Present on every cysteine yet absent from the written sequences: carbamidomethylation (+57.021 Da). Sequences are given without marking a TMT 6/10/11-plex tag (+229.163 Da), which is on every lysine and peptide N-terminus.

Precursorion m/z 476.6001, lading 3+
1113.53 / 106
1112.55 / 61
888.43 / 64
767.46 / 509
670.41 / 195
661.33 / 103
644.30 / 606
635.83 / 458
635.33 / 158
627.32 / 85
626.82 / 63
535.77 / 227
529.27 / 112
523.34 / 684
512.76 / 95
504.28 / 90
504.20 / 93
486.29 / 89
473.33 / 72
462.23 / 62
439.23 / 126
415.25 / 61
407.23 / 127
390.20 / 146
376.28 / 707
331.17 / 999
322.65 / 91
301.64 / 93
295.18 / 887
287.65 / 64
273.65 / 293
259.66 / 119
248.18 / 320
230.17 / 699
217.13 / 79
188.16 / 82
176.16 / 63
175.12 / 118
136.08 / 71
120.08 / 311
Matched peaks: Imm-F at 120.08; tag ion at 230.17; b2^2 at 273.65; b3-NH3^2 at 322.65; b3^2 at 331.17; y1 at 376.28; b1 at 390.20; y2 at 523.34; b2-NH3 at 529.27; b3-NH3 at 644.30; b3 at 661.33; y3 at 670.41; y4 at 767.46; b5-NH3 at 888.43
Peptide: CRDPFFK (very high, 99%)
Modifications: only the fixed ones | Calculated monoisotopic mass: 1426.7797 Da | Precursor error: -0.9 ppm | Explained intensity: 59% | Bond coverage: 6 of 6 | Organism: Homo sapiens | Termini: one end was not made by the enzyme

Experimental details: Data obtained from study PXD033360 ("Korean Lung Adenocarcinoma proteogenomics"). The specimen is from Homo sapiens. Sample details: material: lung tissue; clinical group: never-smoker lung adenocarcinoma without EGFR or ALK alteration; extract: tryptic peptides, high-pH reversed-phase fraction, global proteome; fraction: 9. Digestion was done with trypsin. Acquisition details: instrument Q Exactive, fragmentation HCD.